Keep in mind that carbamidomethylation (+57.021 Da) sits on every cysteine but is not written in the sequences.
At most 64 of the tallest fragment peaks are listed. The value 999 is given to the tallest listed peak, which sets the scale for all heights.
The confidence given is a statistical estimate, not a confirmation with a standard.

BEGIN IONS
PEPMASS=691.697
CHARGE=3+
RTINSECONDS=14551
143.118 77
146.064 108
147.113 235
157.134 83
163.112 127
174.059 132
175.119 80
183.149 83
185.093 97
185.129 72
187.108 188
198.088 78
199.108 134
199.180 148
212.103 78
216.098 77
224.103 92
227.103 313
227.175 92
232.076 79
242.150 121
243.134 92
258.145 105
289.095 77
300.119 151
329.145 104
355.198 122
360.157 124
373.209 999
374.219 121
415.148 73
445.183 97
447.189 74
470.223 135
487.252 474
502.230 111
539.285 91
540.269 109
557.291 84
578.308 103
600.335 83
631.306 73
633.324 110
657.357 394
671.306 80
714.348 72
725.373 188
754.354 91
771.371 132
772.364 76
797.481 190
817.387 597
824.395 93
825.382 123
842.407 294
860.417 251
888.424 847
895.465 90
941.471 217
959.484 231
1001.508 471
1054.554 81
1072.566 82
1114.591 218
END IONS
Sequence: QSILDMTAVLLACGINPEK
Probability correct: 99%
Modifications: only the fixed ones
Monoisotopic mass: 2072.0646 Da
Explained intensity: 74%
Protein: Tryptophan--tRNA ligase, mitochondrial (WARS2, Q9UGM6)
Protein's organism: Homo sapiens
Neutral mass: 2072.069 Da
Peaks accounted for: 147.113: y1 | 157.134: int(LA-CO) | 185.129: int(LA) | 187.108: y3++ | 198.088: b2-H2O | 199.108: int(PE-CO) | 199.180: int(IL-CO) | 212.103: int(NP) | 216.098: b2 | 227.103: int(PE) | 227.175: int(IL) | 232.076: int(AC) | 258.145: y2-H2O | 289.095: int(ACG) | 355.198: y3-H2O | 360.157: int(LDM) | 373.209: y3 | 445.183: int(CGIN) | 470.223: y4-NH3 | 487.252: y4 | 539.285: b5-H2O | 540.269: b5-NH3 | 557.291: b5 | 600.335: y5 | 657.357: y6 | 671.306: b6-NH3 | 771.371: b7-H2O | 817.387: y7 | 842.407: b8-H2O | 860.417: b8 | 888.424: y8 | 941.471: b9-H2O | 959.484: b9 | 1001.508: y9 | 1054.554: b10-H2O | 1072.566: b10 | 1114.591: y10

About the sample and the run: Sample origin: Homo sapiens. The sample: material: cell line; strain: JHOS4. Proteins were digested with trypsin. Fragmentation = HCD.